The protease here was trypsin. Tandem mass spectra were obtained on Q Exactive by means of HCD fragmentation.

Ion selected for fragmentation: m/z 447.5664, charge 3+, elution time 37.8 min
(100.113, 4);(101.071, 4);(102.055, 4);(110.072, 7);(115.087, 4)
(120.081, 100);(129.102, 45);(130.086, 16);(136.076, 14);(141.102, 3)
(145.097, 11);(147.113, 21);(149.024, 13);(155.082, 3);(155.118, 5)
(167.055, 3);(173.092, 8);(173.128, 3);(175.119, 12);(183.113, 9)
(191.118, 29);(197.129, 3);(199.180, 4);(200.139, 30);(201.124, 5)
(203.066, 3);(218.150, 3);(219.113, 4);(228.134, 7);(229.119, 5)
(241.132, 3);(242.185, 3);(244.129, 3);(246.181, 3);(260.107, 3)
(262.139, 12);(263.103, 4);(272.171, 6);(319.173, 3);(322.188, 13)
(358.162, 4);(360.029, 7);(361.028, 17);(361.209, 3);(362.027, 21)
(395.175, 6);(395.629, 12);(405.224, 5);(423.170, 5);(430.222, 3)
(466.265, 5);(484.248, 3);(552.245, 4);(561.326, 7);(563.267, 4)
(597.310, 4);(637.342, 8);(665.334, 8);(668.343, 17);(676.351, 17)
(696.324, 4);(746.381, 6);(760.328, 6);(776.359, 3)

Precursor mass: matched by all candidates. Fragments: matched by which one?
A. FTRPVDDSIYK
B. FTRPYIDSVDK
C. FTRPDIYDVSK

Answer: B, FTRPYIDSVDK. Number of matched b and y ions: 3 for A, 8 for B and 3 for C.

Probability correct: 99%
Annotated peaks:
| m/z | ion |
|---|---|
| 120.081 | imm F |
| 129.102 | y1-H2O |
| 130.086 | y1-NH3 |
| 136.076 | imm Y |
| 147.113 | y1 |
| 244.129 | y2-H2O |
| 262.139 | y2 |
| 361.209 | y3 |
| 405.224 | b3 |
| 563.267 | y5 |
| 597.310 | y10²⁺ |
| 637.342 | a5 |
| 665.334 | b5 |
| 676.351 | y6 |